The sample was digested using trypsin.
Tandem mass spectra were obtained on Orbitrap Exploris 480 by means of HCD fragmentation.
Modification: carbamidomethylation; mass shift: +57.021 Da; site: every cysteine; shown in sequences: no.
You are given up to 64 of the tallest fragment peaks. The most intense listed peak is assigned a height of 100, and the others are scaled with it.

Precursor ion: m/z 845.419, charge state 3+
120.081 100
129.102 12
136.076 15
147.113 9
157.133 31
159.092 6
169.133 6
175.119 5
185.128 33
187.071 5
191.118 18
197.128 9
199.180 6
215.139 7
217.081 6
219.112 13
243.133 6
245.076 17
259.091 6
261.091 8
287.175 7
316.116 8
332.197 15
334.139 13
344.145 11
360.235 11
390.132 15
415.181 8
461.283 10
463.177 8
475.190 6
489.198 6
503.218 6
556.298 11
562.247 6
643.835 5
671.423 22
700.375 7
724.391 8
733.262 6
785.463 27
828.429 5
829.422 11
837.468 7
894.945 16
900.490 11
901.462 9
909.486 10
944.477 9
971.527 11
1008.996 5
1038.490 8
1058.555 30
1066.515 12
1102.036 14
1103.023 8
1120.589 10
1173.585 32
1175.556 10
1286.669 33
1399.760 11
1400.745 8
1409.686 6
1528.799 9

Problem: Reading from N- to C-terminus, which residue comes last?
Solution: K, that is, lysine.

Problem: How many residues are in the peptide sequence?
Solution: Residues: 23.

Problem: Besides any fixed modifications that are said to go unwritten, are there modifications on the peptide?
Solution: Negative.

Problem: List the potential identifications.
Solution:
1. LAFADEVMEEILDSADNPLTGRK 0.99

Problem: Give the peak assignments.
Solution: {"y1": 147.113, "y3": 360.235, "y4": 461.283, "y6": 671.423, "y7": 785.463, "y8": 900.490, "y9": 971.527, "y10": 1058.555, "y11": 1173.585, "y12": 1286.669, "y12++": 643.835, "y13": 1399.760, "y13++": 700.375, "y14": 1528.799, "y15++": 829.422, "y16++": 894.945, "y17++": 944.477, "y18++": 1008.996, "y19++": 1066.515, "y20++": 1102.036, "y21++": 1175.556, "b2": 185.128, "b3": 332.197, "y1-H2O": 129.102, "a2": 157.133, "int AD": 187.071, "int AF-CO": 191.118, "int LT-H2O": 197.128, "int LT": 215.139, "int DE-CO": 217.081, "int AF": 219.112, "int EI": 243.133, "int DE": 245.076, "int EE": 259.091, "int ME": 261.091, "int ADE": 316.116, "int FAD": 334.139, "int DEV": 344.145, "int MEE": 390.132, "int ADEV": 415.181, "int EVME": 489.198, "int MEEI": 503.218, "F immonium": 120.081}

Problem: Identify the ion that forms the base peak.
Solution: That's F immonium at m/z 120.081, in other words the immonium ion of phenylalanine.